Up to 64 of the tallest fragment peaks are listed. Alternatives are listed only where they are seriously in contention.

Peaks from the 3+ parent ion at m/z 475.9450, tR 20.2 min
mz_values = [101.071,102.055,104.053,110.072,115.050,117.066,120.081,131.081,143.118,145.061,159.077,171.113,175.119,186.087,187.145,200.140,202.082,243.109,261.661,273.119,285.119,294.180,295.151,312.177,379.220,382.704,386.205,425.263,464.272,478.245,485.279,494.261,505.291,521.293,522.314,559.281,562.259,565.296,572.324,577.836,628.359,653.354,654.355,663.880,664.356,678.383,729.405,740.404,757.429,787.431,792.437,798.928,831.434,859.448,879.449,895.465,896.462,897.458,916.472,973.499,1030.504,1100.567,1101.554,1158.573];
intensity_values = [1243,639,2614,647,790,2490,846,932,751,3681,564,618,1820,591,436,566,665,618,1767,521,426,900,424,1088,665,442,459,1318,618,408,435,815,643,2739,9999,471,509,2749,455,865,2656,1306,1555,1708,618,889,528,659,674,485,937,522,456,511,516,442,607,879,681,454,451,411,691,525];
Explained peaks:
ion	m/z
y_9^2+	521.293
y_11^2+	628.359
y_1	175.119
y_12^2+	663.880
y_10^2+	577.836
a_2	143.118
y_6	757.429
y_6^2+	379.220
y_6-NH3	740.404
immonium E	102.055
y_8^2+	464.272
b_2	171.113
Top candidate: VATLNGIPVETRR
How sure: 99%
Lower-ranked matches: none found
Modifications: none; Calculated monoisotopic mass: 1424.8100 Da; Error: +2.2 ppm; Share of listed intensity explained: 21%; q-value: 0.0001; Observed mass: 1424.813 Da; Order not fixed by the main ion series: G6-I7, P8-R12
Likely co-fragmented peptide: ASNIAAEFK (2+), giving b_2 159.077, b_3 273.119, y_2 294.180, b_4 386.205, y_4 494.261, y_5 565.296, y_6 678.383

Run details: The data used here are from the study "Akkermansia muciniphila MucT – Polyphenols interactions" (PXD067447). Organism(s): Akkermansia muciniphila ATCC BAA-835. Experimental condition: strain: MucT (ATCC BAA-835); material: cells; medium: basal medium; treatment: vehicle control; time: 12 h. The enzyme used for digestion was trypsin. Acquisition: HCD on Orbitrap Exploris 480.